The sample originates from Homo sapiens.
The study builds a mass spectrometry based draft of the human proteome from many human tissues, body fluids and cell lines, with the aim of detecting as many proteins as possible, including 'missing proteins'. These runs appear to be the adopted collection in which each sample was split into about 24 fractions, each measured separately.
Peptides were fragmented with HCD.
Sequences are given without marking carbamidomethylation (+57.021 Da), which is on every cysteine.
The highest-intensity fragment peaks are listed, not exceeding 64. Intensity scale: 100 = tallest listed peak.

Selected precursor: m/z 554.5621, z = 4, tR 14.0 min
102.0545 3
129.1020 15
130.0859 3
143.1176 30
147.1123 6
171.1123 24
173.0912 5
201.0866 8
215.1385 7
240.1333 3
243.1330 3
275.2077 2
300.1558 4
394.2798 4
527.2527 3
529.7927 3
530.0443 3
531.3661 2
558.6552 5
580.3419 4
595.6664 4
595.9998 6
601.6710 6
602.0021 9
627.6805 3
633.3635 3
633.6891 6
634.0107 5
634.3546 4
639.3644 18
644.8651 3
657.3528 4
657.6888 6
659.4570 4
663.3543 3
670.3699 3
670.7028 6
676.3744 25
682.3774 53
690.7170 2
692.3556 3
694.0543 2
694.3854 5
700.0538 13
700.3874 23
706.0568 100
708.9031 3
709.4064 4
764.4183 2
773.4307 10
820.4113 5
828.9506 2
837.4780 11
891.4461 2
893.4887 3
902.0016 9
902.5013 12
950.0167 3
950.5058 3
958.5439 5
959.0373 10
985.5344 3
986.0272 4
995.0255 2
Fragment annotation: 147.1123 -> y1; 275.2077 -> y2; 531.3661 -> y4; 659.4570 -> y5; 394.2798 -> y6++; 580.3419 -> y9++; 644.8651 -> y10++; 708.9031 -> y11++; 773.4307 -> y12++; 837.4780 -> y13++; 558.6552 -> y13+++; 902.0016 -> y14++; 601.6710 -> y14+++; 958.5439 -> y15++; 639.3644 -> y15+++; 682.3774 -> y16+++; 706.0568 -> y17+++; 529.7927 -> y17++++; 171.1123 -> b2; 300.1558 -> b3; 670.3699 -> b6; 129.1020 -> y1-H2O; 130.0859 -> y1-NH3; 764.4183 -> y12-H2O++; 893.4887 -> y14-NH3++; 143.1176 -> a2; 173.0912 -> AE-CO internal; 201.0866 -> AE internal; 215.1385 -> EI-CO internal; 243.1330 -> EI internal; 102.0545 -> immonium E; 530.0443 -> y17++++ 13C; 602.0021 -> y14+++ 13C; 709.4064 -> y11++ 13C; 902.5013 -> y14++ 13C; 959.0373 -> y15++ 13C
Best match: VAEIEKEKEENEKKKQKK
ID confidence: confident, 99%
Modifications: none
Monoisotopic mass: 2214.2220 Da
Error: -1.2 ppm
Explained intensity: 72%
Species: Homo sapiens
Observed mass: 2214.219 Da
Residues whose order the peaks leave open: E10-E12, K15-Q16